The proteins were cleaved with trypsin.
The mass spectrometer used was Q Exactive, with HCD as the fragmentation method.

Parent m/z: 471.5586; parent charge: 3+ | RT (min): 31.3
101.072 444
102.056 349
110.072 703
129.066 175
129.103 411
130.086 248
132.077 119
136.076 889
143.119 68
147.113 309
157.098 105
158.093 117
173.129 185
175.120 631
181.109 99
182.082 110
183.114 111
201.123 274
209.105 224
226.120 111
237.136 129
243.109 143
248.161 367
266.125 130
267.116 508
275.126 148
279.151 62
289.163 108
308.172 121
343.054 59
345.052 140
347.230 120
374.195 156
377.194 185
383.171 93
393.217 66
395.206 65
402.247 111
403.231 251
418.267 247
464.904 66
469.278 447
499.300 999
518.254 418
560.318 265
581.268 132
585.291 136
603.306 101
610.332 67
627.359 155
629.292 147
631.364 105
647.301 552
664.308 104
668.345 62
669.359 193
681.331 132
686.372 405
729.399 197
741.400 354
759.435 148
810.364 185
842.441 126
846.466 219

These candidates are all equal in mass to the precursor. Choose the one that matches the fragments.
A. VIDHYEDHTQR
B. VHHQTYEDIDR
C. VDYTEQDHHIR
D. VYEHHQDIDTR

VHHQTYEDIDR, choice B.

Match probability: 99%
Explained peaks:
  101.072 immonium Q
  102.056 immonium E
  110.072 immonium H
  136.076 immonium Y
  158.093 y1-NH3
  175.120 y1
  237.136 b2
  374.195 b3
  403.231 y3
  518.254 y4
  585.291 b5-H2O
  603.306 b5
  629.292 y5-H2O
  647.301 y5
  810.364 y6